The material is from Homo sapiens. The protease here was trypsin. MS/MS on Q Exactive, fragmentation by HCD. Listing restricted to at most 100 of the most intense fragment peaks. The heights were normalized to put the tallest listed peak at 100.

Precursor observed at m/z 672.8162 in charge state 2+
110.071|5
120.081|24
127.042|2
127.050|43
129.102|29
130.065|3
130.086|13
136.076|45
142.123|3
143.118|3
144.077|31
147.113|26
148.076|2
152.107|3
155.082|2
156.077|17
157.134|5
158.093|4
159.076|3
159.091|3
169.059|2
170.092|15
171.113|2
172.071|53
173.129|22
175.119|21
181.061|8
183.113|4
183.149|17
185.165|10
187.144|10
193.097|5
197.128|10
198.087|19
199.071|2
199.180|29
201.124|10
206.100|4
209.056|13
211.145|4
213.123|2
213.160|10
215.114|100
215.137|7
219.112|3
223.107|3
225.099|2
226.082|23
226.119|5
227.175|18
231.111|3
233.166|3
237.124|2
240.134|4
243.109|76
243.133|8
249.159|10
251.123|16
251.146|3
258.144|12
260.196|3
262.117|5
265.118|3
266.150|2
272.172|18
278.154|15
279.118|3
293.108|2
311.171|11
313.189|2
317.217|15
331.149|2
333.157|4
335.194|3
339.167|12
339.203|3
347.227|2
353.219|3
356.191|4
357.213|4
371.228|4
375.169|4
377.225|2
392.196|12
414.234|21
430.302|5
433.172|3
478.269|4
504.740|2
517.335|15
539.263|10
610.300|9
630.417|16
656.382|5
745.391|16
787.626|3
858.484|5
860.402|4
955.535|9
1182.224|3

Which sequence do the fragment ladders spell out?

The precursor has m/z 672.8162 and charge 2+, which gives a neutral mass of 1343.618 Da.

y ions read from the C-terminal end; the starting point is water plus a proton (19.018):
y1 147.113: +128.095 = K
y2 278.154: +131.041 = M
y3 392.196: +114.042 = N
y4 539.263: +147.067 = F
y5 610.300: +71.037 = A
y7 860.402: +250.102 = possibly S + Y
MH+ - last y ion: 484.22 = a stretch of undetermined residues

Take a proton (1.007) as the start and read the b series from the N-terminus:
b1 172.071: +171.064 = N with the terminal +57.02
b2 243.109: +71.038 = A
b3 356.191: +113.082 = L/I

Across the two ladders, b 356.191 to the complement of y 860.402: 129.04 = E

Result: [Carbamidomethyl]-NALE[250.102 Da]AFNMK, incomplete where a mass is shown. Mass does not tell L from I, so L stands for either.

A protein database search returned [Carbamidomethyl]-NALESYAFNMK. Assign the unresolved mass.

250.102 = SY (calculated 250.095)
The peptide's calculated mass is 1343.618 Da.

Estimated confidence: probable
Peak labels: 120.08 = immonium F | 129.10 = y(1)-H2O | 130.09 = y(1)-NH3 | 136.08 = immonium Y | 144.08 = a(1) | 147.11 = y(1) | 172.07 = b(1) | 215.11 = a(2) | 219.11 = int. AF | 225.10 = b(2)-H2O | 226.08 = b(2)-NH3 | 243.11 = b(2) | 243.13 = int. LE | 262.12 = int. FN | 278.15 = y(2) | 333.16 = int. AFN | 339.17 = b(3)-NH3 | 356.19 = b(3) | 375.17 = y(3)-NH3 | 392.20 = y(3) | 539.26 = y(4) | 610.30 = y(5) | 860.40 = y(7)